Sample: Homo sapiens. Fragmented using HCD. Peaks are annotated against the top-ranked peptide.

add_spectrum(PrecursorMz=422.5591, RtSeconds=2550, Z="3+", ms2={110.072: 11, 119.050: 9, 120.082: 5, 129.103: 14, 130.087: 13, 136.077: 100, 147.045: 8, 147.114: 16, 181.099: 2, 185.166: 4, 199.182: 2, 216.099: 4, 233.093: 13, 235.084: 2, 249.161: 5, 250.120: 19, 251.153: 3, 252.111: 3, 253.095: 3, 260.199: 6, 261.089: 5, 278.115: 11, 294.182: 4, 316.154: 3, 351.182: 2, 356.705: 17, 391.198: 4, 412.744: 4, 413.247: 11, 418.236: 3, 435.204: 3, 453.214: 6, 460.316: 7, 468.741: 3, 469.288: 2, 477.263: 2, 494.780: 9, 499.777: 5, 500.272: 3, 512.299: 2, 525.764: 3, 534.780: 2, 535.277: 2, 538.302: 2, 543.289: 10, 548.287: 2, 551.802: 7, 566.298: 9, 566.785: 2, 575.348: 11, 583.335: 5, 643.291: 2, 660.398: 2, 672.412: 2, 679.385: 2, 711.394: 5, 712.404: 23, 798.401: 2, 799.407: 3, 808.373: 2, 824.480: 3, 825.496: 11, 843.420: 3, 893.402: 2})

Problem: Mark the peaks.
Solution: [(147.11, "y1 +K"), (260.20, "y2 +L"), (460.32, "y4 +SL"), (575.35, "y5 +D"), (712.40, "y6 +H"), (356.71, "y6++"), (825.50, "y7 +L"), (413.25, "y7++"), (494.78, "y8++ +Y"), (551.80, "y9++ +N"), (278.12, "b2 +YN"), (129.10, "y1-H2O"), (130.09, "y1-NH3"), (543.29, "y9-NH3++"), (261.09, "b2-NH3"), (250.12, "a2"), (251.15, "int LH"), (253.10, "int HD"), (316.15, "int DSL"), (391.20, "int NYL"), (453.21, "int LHDS"), (110.07, "imm. H"), (136.08, "imm. Y")]

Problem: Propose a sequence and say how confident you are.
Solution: {"YNYLHDSLLK": 0.99}